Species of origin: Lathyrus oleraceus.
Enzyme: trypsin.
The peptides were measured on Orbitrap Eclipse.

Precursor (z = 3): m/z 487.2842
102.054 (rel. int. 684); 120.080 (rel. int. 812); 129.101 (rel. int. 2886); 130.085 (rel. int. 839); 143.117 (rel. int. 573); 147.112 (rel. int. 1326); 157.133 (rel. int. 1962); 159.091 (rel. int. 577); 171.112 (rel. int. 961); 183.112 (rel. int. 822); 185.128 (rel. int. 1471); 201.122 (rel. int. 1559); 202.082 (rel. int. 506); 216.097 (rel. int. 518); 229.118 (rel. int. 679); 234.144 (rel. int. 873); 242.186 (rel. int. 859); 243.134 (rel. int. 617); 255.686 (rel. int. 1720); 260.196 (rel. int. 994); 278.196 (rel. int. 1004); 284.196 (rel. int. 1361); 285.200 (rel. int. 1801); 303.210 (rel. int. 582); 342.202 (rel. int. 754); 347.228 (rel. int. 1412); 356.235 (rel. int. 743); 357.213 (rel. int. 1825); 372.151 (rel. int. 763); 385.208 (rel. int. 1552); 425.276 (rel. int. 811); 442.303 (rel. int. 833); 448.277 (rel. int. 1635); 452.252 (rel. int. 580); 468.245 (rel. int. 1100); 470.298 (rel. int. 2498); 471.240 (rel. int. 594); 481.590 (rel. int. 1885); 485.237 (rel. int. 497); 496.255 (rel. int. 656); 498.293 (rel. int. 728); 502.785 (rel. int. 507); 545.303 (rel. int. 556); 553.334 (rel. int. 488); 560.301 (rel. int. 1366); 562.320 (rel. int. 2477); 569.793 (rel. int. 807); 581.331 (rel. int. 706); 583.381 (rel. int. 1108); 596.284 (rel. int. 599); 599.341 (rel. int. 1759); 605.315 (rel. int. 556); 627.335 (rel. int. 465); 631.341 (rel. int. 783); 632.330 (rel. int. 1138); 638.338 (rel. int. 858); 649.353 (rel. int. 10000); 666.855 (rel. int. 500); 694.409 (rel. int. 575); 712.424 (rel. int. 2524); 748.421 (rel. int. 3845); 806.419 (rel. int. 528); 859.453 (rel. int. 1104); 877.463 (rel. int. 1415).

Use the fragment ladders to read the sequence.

The precursor's neutral mass is 1458.831 Da, given m/z 487.2842 and charge 3+.

y series from the C-terminal end, starting value H2O + H+ (19.018):
y1 147.112: +128.094 = K
y2 260.196: +113.084 = L/I
y3 347.228: +87.032 = S
y4 448.277: +101.049 = T
y5 562.320: +114.043 = N
y6 649.353: +87.033 = S
y7 748.421: +99.068 = V
y8 877.463: +129.042 = E
Intact peptide (MH+) less the final y ion: 582.38 = a stretch of undetermined residues

b series read N-terminus first; origin at a proton (1.007):
b2 242.186: +241.179 = a gap (could be K + L/I, in either order)
b3 357.213: +115.027 = D
b4 470.298: +113.085 = L/I
b5 583.381: +113.083 = L/I
b6 712.424: +129.043 = E

Sequence with mass gaps: {241.179}DLLEVSNTSLK. I and L are not distinguished.

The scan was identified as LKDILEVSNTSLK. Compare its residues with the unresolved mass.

- LK: calculated 241.179, observed 241.179
Whole peptide: calculated 1458.829 Da, measured 1458.831.

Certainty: 0.99
Peak labels: 649.353 (y_6); 748.421 (y_7); 129.101 (y_1-H2O); 712.424 (b_6); 470.298 (b_4); 562.320 (y_5); 357.213 (b_3); 448.277 (y_4); 201.122 (SL internal); 877.463 (y_8); 347.228 (y_3); 147.112 (y_1); 632.330 (y_6-NH3); 583.381 (b_5); 859.453 (y_8-H2O); 260.196 (y_2); 242.186 (b_2); 130.085 (y_1-NH3); 442.303 (a_4); 183.112 (SL-H2O internal); 631.341 (y_6-H2O); 342.202 (DIL internal); 102.054 (imm E); 229.118 (DI internal); 243.134 (LE internal); 694.409 (b_6-H2O); 216.097 (NT internal); 202.082 (SN internal)